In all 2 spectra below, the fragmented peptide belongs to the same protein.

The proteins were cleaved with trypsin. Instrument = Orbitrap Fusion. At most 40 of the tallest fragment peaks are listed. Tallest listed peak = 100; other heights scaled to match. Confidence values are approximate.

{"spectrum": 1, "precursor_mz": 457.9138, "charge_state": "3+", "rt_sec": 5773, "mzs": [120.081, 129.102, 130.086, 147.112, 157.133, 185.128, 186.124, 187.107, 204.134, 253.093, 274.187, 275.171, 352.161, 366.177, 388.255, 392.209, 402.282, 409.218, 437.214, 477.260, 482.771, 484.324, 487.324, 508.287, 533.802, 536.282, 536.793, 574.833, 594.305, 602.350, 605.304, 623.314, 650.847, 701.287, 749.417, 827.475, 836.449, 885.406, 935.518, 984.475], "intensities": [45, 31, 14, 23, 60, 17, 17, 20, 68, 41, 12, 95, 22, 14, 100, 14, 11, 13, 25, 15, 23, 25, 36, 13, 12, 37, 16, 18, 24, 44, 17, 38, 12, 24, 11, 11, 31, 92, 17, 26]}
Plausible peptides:
  ALDHVSFDVLAGK, 0.99
Ion assignments: 120.081 imm F, 129.102 y1-H2O, 130.086 y1-NH3, 147.112 y1, 157.133 a2, 185.128 b2, 186.124 y2-H2O, 187.107 y2-NH3, 204.134 y2, 253.093 DH internal, 275.171 y3, 352.161 DHV internal, 366.177 LDH internal, 388.255 y4, 409.218 a4, 437.214 b4, 487.324 y5, 508.287 a5, 536.282 b5, 536.793 y10++, 594.305 y11++, 602.350 y6, 605.304 b6-H2O, 623.314 b6, 650.847 y12++, 749.417 y7, 836.449 y8, 885.406 b8, 935.518 y9, 984.475 b9

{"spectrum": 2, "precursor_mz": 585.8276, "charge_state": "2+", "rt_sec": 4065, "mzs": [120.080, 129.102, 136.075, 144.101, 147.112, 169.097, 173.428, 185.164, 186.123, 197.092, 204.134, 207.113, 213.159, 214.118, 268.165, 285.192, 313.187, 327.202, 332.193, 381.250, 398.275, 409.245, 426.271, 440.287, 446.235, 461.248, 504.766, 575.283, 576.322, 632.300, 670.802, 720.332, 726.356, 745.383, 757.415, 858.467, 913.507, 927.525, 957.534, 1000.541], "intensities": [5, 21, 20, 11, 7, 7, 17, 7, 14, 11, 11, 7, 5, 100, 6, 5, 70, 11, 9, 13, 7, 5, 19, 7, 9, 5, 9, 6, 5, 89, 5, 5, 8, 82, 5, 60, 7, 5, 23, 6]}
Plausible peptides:
  VNVLIGENGAGK, 0.99
Ion assignments: 129.102 y1-H2O, 147.112 y1, 185.164 VL-CO internal, 186.123 a2, 197.092 b2-NH3, 204.134 y2, 213.159 VL internal, 214.118 b2, 285.192 a3, 313.187 b3, 327.202 NVL internal, 332.193 y4, 398.275 a4, 409.245 b4-NH3, 426.271 b4, 440.287 NVLI internal, 446.235 y5, 575.283 y6, 632.300 y7, 745.383 y8, 858.467 y9, 957.534 y10

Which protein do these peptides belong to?
Sugar ABC transporter ATP-binding protein (WMQ36_02015, A0ABV1D022, Enterocloster hominis).

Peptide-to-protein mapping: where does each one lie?
ALDHVSFDVLAGK (27-39), VNVLIGENGAGK (40-51).

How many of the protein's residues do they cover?
They account for 25 of the protein's 513 residues (5%).